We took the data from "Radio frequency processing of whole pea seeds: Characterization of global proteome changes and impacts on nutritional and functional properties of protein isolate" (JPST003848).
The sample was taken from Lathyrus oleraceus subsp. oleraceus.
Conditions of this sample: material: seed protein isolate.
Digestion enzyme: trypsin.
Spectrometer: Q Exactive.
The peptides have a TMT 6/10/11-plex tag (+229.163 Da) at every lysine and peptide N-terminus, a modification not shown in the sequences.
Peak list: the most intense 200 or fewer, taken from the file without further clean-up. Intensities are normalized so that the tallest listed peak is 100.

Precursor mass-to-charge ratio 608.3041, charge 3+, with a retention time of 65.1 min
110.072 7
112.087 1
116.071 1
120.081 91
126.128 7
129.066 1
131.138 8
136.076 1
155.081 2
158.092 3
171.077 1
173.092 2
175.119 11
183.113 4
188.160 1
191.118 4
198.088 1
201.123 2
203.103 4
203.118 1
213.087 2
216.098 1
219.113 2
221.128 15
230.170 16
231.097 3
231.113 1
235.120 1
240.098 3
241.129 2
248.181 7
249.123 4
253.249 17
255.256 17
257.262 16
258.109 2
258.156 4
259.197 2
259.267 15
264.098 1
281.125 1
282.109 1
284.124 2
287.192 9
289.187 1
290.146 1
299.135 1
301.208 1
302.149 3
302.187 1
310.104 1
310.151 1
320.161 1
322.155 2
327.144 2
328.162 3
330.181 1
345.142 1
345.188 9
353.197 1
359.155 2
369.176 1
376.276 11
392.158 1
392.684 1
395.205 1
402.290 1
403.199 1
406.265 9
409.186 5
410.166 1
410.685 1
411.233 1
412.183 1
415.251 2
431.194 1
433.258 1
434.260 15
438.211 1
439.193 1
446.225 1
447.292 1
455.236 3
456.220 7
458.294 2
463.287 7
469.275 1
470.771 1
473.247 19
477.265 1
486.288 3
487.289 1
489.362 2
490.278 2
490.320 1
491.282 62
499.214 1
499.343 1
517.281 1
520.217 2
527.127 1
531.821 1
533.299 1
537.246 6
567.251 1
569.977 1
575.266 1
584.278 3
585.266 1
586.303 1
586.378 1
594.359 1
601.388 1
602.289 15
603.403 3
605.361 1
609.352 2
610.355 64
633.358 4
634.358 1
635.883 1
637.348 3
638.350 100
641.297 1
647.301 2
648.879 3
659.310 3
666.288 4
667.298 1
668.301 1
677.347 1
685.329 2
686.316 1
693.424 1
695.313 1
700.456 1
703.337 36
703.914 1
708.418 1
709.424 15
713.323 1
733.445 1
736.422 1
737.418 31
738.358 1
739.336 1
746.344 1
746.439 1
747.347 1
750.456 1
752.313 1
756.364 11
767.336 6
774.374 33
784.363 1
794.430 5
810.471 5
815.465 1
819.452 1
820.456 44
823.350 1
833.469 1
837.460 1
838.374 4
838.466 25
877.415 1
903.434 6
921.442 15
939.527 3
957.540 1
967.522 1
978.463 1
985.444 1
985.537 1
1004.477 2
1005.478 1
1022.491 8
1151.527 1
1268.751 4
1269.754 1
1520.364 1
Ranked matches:
* GFGFVTFATEQSM[Oxidation]R [almost certain]
Molecular formula: C79[13C]4H124N19[15N]O24S | Precursor error: -1.0 ppm | Bonds covered: 13 of 13 | Source protein: RRM domain-containing protein (KIW84_074274, A0A9D5A092) | Organism: Pisum sativum | Neutral mass: 1821.890 Da | Residues whose order the peaks leave open: none
Fragment annotation: 638.350 = b4; 120.081 = imm. F; 610.355 = a4; 491.282 = b3; 820.456 = b6-H2O; 703.337 = y6-CH4SO; 774.374 = y7-CH4SO; 737.418 = b5; 838.466 = b6; 473.247 = y4-CH4SO; 230.170 = whole tag; 709.424 = a5; 221.128 = int. TF-CO; 921.442 = y8-CH4SO; 602.289 = y5-CH4SO; 434.260 = b2; 175.119 = y1; 406.265 = a2; 287.192 = b1; 345.188 = y3-CH4SO; 1022.491 = y9-CH4SO; 131.138 = reporter; 463.287 = a3; 126.128 = reporter; 767.336 = y6; 537.246 = y4; 810.471 = a6; 409.186 = y3; 183.113 = int. VT-H2O; 249.123 = int. TF; 666.288 = y5; 838.374 = y7; 203.103 = int. TE-CO; 258.156 = y2-CH4SO; 191.118 = int. FA-CO; 158.092 = y1-NH3; 231.097 = int. TE; 584.278 = y10-H2O++; 240.098 = int. EQ-H2O; 302.149 = int. TFA-H2O; 201.123 = int. VT; 219.113 = int. FA; 259.197 = a1; 173.092 = int. AT; 213.087 = int. TE-H2O; 155.081 = int. AT-H2O; 359.155 = int. TEQ; 258.109 = int. EQ; 520.217 = y4-NH3; 322.155 = y2; 112.087 = imm. R-NH3; 320.161 = int. TFA; 216.098 = int. QS; 392.158 = y3-NH3; 686.316 = y12-H2O++; 198.088 = int. QS-H2O; 985.444 = y8; 957.540 = a7; 231.113 = int. TF-H2O; 985.537 = b7; 410.685 = y7-H2O++; 967.522 = b7-H2O; 345.142 = int. EQS